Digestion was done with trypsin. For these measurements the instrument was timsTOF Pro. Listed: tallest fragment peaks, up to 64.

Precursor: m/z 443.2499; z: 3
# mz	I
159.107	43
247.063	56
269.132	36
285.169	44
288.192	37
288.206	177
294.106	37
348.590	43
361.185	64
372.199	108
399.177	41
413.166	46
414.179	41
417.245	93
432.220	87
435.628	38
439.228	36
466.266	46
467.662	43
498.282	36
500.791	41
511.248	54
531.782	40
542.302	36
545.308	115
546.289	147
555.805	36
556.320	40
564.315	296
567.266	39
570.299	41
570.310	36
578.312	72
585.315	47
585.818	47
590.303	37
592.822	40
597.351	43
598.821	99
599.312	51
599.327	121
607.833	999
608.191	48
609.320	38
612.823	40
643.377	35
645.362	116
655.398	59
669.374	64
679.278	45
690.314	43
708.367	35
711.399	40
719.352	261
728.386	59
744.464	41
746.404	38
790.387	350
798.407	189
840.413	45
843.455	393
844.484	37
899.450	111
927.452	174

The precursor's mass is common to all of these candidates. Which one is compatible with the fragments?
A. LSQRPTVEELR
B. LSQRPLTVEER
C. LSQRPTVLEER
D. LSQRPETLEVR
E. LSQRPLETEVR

Answer: A
Number of matched b and y ions: 8 for A, 4 for B, 6 for C, 4 for D and 4 for E.

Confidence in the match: 99%
Identified fragments:
m/z 288.206: y2
m/z 417.245: y3
m/z 546.289: y4
m/z 645.362: y5
m/z 746.404: y6
m/z 843.455: y7
m/z 564.315: y9++
m/z 607.833: y10++
m/z 728.386: y6-H2O
m/z 555.805: y9-NH3++
m/z 598.821: y10-H2O++
m/z 599.312: y10-NH3++
m/z 285.169: int(QR)
m/z 372.199: int(SQR)
m/z 599.327: y10-H2O++ M+1